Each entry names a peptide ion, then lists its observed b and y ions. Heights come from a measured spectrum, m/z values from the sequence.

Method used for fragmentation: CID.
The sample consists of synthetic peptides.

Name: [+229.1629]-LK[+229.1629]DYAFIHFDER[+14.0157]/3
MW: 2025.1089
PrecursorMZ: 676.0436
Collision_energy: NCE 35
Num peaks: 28
318.177 26 y2+
343.254 1 b1+
350.760 1 b2++
359.169 3 y5++
408.273 28 b3++
489.246 4 y7++
524.764 1 y8++
525.323 8 b5++
580.273 5 y4+
598.858 10 b6++
606.296 3 y9++
655.400 15 b7++
663.809 5 y10++
717.331 6 y5+
723.929 10 b8++
797.463 4 b9++
815.539 4 b3+
830.416 5 y6+
842.438 6 y11++
854.977 100 b10++
919.498 10 b11++
977.484 3 y7+
978.602 2 b4+
1048.521 2 y8+
1049.640 3 b5+
1196.708 4 b6+
1211.584 7 y9+
1309.792 5 b7+

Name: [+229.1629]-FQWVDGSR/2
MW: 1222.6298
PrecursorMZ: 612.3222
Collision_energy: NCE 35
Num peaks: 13
175.119 2 y1+
319.172 72 y3+
377.239 8 b1+
434.199 4 y4+
505.297 12 b2+
533.268 2 y5+
691.377 14 b3+
719.347 7 y6+
790.445 14 b4+
847.406 7 y7+
905.472 100 b5+
962.493 3 b6+
1049.525 6 b7+

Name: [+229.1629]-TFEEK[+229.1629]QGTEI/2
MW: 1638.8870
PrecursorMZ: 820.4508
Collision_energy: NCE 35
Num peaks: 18
331.218 7 b1+
362.192 18 y3+
478.286 5 b2+
547.272 10 y5+
581.811 2 y8++
607.329 19 b3+
611.348 29 b6++
639.858 35 b7++
690.382 50 b8++
736.371 17 b4+
754.904 100 b9++
904.530 18 y6+
1033.573 16 y7+
1093.629 6 b5+
1162.615 8 y8+
1221.688 2 b6+
1278.709 39 b7+
1309.684 12 y9+

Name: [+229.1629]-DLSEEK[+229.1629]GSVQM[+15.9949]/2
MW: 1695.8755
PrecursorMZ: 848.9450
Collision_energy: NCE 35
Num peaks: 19
345.197 11 b1+
458.281 6 b2+
545.313 5 b3+
580.832 6 b6++
609.343 3 b7++
652.859 21 b8++
674.356 12 b4+
702.393 38 b9++
766.422 100 b10++
803.398 12 b5+
894.492 6 y6+
1023.534 5 y7+
1152.577 2 y8+
1160.656 5 b6+
1217.678 2 b7+
1239.609 3 y9+
1304.710 3 b8+
1352.693 5 y10+
1403.778 9 b9+

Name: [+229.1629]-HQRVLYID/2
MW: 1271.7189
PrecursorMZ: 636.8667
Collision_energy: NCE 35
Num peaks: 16
247.129 2 y2+
367.229 15 b1+
375.732 6 b4++
410.192 1 y3+
432.274 26 b5++
495.288 3 b2+
513.806 100 b6++
523.276 3 y4+
570.348 83 b7++
622.345 3 y5+
651.389 2 b3+
750.457 2 b4+
778.446 2 y6+
863.541 6 b5+
906.504 5 y7+
1026.605 9 b6+

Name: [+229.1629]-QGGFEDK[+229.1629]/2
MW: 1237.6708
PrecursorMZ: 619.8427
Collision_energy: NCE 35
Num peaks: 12
358.229 24 b1+
376.276 100 y1+
412.721 1 y5++
415.250 9 b2+
441.232 4 y6++
472.272 20 b3+
491.303 18 y2+
748.383 20 b5+
767.414 12 y4+
824.435 11 y5+
863.410 86 b6+
881.457 53 y6+

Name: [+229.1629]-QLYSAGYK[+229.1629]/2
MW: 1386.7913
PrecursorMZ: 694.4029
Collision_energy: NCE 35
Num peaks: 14
358.229 84 b1+
376.276 32 y1+
471.313 63 b2+
539.339 16 y2+
596.361 62 y3+
634.376 67 b3+
667.398 51 y4+
721.408 36 b4+
754.430 87 y5+
792.445 28 b5+
849.467 19 b6+
917.493 100 y6+
1012.530 19 b7+
1030.577 88 y7+

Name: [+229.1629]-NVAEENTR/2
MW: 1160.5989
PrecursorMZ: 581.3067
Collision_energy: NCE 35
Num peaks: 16
175.119 12 y1+
276.167 7 y2+
344.213 48 b1+
360.170 2 y6++
390.210 62 y3+
409.704 1 y7++
443.282 42 b2+
514.319 50 b3+
519.252 83 y4+
643.361 100 b4+
648.295 12 y5+
719.332 65 y6+
772.404 99 b5+
818.400 40 y7+
886.447 36 b6+
987.494 38 b7+

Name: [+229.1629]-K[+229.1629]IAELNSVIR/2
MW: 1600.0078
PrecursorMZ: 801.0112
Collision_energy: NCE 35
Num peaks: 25
288.203 7 y2+
387.271 5 y3+
415.740 7 y7++
451.259 1 y8++
474.303 9 y4+
507.342 10 b5++
507.801 4 y9++
564.363 40 b6++
587.428 65 b1+
588.346 35 y5+
607.879 100 b7++
657.413 71 b8++
700.512 26 b2+
701.430 93 y6+
713.955 63 b9++
771.549 74 b3+
830.473 10 y7+
900.592 67 b4+
901.510 70 y8+
1013.676 17 b5+
1014.594 69 y9+
1127.719 15 b6+
1214.751 10 b7+
1313.819 24 b8+
1426.903 33 b9+

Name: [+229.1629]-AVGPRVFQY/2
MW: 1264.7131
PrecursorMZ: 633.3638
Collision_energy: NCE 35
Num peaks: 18
182.081 1 y1+
301.207 46 b1+
310.140 4 y2+
355.729 38 b5++
400.276 39 b2+
405.219 10 y6++
457.297 34 b3+
478.798 28 b7++
542.827 100 b8++
554.350 3 b4+
556.277 3 y4+
710.451 6 b5+
712.378 2 y5+
809.519 22 b6+
866.452 64 y7+
956.588 10 b7+
965.520 58 y8+
1084.646 5 b8+

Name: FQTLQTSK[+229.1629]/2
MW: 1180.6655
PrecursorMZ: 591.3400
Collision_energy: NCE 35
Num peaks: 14
276.134 48 b2+
376.276 48 y1+
377.182 30 b3+
453.777 17 y6++
463.308 65 y2+
490.266 43 b4+
517.806 13 y7++
564.355 100 y3+
618.325 30 b5+
692.414 91 y4+
719.372 22 b6+
805.498 30 y5+
806.404 26 b7+
906.546 70 y6+

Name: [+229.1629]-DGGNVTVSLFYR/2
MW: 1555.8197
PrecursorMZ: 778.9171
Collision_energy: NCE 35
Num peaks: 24
338.182 5 y2+
345.197 51 b1+
402.219 13 b2+
459.240 9 b3+
485.251 15 y3+
549.801 1 y9++
573.283 63 b4+
578.311 1 y10++
598.335 16 y4+
606.822 1 y11++
672.351 73 b5+
685.367 40 y5+
773.399 3 b6+
784.435 10 y6+
872.468 46 b7+
885.483 64 y7+
959.500 42 b8+
984.551 31 y8+
1072.584 31 b9+
1098.594 12 y9+
1155.616 15 y10+
1212.637 100 y11+
1219.652 41 b10+
1382.715 33 b11+

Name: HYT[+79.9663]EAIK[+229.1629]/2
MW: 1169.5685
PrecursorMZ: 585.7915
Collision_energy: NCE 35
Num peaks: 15
301.130 100 b2+
341.615 7 b5++
345.223 2 y4++
376.276 98 y1+
398.157 16 b6++
482.144 13 b3+
489.360 68 y2+
517.262 8 y6++
560.397 71 y3+
611.186 14 b4+
682.223 42 b5+
689.440 78 y4+
795.307 39 b6+
870.453 23 y5+
1033.517 5 y6+